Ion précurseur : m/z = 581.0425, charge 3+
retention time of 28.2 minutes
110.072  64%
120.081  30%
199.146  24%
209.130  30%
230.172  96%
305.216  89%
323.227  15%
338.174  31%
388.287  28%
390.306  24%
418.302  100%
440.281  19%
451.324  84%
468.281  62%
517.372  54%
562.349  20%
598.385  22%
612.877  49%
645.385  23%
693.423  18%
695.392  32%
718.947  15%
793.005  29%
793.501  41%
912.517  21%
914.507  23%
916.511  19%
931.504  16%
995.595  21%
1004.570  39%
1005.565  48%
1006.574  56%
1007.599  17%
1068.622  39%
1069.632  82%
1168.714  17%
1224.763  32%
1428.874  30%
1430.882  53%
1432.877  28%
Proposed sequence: [+304.2071]-LVPK[+304.2071]DEK[+304.2071] [very likely, 90%]
Monoisotopic mass: 1740.0967 Da
Explained intensity: 31%
Cleavages seen: 4 of 6
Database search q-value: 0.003
Source protein: E3 ubiquitin-protein ligase HUWE1 (Huwe1, Q7TMY8)
Observed mass: 1740.106 Da
Order not shown by the fragments: P3-K4, D5-E6
Marked peaks:
mz,ion
451.32,y1+
695.39,y3+
1224.76,y5+
612.88,y5++
418.30,b1+
517.37,b2+
562.35,y2-H2O+
390.31,a1+
305.22,whole tag

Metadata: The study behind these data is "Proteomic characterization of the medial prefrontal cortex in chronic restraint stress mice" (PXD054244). Material from Mus musculus was analysed. Experimental condition: material: medial prefrontal cortex. Digested with trypsin. The measurements were made on Orbitrap Fusion Lumos.